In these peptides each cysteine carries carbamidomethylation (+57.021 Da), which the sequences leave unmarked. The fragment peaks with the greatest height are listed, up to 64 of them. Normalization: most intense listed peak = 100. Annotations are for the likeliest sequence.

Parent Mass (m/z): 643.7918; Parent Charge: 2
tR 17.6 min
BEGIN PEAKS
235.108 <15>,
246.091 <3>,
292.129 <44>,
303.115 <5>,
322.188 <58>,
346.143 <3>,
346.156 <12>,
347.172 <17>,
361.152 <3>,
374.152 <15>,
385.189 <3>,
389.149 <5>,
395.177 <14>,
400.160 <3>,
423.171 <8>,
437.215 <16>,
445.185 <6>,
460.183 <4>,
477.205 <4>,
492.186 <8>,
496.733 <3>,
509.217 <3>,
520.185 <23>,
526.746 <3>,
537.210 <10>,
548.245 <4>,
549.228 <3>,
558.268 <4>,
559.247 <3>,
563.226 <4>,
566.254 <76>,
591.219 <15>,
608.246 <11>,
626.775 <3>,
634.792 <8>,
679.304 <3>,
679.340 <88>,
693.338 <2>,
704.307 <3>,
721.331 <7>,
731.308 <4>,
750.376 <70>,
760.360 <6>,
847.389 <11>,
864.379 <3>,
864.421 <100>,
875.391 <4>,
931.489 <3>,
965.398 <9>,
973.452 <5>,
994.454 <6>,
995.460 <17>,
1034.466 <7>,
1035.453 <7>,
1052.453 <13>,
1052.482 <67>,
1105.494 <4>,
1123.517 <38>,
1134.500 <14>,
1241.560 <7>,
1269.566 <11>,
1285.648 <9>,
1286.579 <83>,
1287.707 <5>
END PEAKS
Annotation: 235.108 b2, 246.091 internal MN, 292.129 b3, 322.188 y2, 374.152 internal AGMN, 395.177 a4, 423.171 b4, 437.215 y3, 509.217 a5, 520.185 b5-NH3, 526.746 y9^2, 537.210 b5, 548.245 y4-H2O, 549.228 y4-NH3, 566.254 y4, 591.219 b6-NH3, 608.246 b6, 634.792 p-H2O^2, 679.340 y5, 693.338 a7, 704.307 b7-NH3, 721.331 b7, 750.376 y6, 847.389 y7-NH3, 864.421 y7, 965.398 b9, 995.460 y8, 1034.466 y9-H2O, 1035.453 y9-NH3, 1052.482 y9, 1105.494 y10-H2O, 1123.517 y10, 1286.579 p
Shortlist:
* YAGMNAIEDFR (very strong, 99%)
Mods: none; Molecular formula: C56H83N15O18S; Monoisotopic mass: 1285.5761 Da; Mass error: -5.5 ppm; Cleavages seen: 9 of 10; Protein match: Uncharacterized protein (Amuc_1743, B2UMK5); Organism: Akkermansia muciniphila; Precursor neutral mass: 1285.569 Da

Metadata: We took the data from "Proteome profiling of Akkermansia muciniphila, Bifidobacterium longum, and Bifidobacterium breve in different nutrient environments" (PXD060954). Taxon: Akkermansia muciniphila ATCC BAA-835. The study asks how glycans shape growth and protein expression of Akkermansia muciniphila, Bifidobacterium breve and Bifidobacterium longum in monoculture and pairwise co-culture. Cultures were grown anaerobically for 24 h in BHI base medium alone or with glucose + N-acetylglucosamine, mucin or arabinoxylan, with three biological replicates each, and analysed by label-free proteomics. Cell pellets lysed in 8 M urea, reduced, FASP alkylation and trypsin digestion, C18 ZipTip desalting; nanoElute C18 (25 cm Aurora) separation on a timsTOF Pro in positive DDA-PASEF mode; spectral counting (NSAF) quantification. Sample details: strain: ATCC BAA-835; treatment: monoculture; medium: BHI base medium; material: cell pellet; time: 24 h. Protein cleavage by trypsin. The instrument was timsTOF Pro.